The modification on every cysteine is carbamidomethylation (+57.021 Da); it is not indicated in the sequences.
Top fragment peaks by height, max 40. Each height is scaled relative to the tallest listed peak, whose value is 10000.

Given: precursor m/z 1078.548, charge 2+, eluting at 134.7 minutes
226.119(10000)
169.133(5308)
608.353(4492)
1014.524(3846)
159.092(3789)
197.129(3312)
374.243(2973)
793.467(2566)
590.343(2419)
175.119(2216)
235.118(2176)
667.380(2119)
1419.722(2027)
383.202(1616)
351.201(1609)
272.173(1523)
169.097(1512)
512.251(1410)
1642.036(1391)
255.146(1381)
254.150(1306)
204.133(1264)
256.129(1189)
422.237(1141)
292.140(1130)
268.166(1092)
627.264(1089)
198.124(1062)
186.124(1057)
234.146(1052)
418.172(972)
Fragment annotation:
204.133 y2
374.243 y4
608.353 y6
793.467 y8
1419.722 y14
226.119 b2
422.237 b4
186.124 y2-18
198.124 a2
169.133 PV-28 internal
197.129 PV internal
235.118 PH internal
268.166 GPL internal
292.140 PHG internal
512.251 PVWE internal
627.264 PLDEDG internal
159.092 immonium W
Proposed peptide: PQPVWEGPLDEDGKPHGLGK
Match confidence: 90%
Chemical formula: C97H146N26O30
Calculated monoisotopic mass: 2155.0698 Da
Bonds covered: 7 of 19
Organism: Chlamydomonas reinhardtii
Termini: one end was not made by the enzyme

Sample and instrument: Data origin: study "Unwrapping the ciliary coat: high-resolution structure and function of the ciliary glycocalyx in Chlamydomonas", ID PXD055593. Species of origin: Chlamydomonas reinhardtii. Experimental condition: strain: M32; genotype: wild type; material: isolated cilia. Proteins were proteolysed with trypsin. Tandem mass spectra were obtained on Q Exactive HF by means of HCD fragmentation.